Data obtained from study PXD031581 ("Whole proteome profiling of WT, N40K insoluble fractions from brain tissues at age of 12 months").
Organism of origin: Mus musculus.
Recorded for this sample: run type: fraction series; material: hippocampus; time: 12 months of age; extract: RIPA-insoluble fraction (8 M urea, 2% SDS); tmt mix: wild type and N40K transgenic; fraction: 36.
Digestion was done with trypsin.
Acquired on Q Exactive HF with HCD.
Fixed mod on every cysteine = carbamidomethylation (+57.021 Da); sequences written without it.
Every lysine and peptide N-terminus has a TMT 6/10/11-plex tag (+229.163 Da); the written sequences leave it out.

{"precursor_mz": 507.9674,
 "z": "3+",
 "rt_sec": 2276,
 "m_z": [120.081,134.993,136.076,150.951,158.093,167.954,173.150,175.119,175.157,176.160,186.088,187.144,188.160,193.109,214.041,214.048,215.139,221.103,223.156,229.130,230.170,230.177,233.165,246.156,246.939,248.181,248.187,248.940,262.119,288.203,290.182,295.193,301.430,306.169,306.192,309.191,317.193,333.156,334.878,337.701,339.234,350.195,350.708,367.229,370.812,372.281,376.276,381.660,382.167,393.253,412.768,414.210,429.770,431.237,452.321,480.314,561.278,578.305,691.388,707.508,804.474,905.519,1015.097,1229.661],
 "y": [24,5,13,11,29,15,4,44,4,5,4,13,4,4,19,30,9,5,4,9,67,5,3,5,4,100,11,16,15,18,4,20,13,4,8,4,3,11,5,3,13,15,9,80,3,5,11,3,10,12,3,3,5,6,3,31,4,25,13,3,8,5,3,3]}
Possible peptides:
#1 HLHTLIFNAAR [high, 99%]
Precursor mass error: +1.6 ppm | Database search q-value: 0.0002 | Residues the ladder does not order: none
Annotation:
imm(F): 120.081
y1-NH3: 158.093
y1: 175.119
y2-NH3: 229.130
tag ion: 230.170
y2: 246.156
b3++: 309.191
y3: 317.193
int. FNA: 333.156
a1: 339.234
b4-H2O++: 350.708
b1: 367.229
y4-NH3: 414.210
y4: 431.237
a2: 452.321
b2: 480.314
y5-NH3: 561.278
y5: 578.305
y6: 691.388
y7: 804.474
y8: 905.519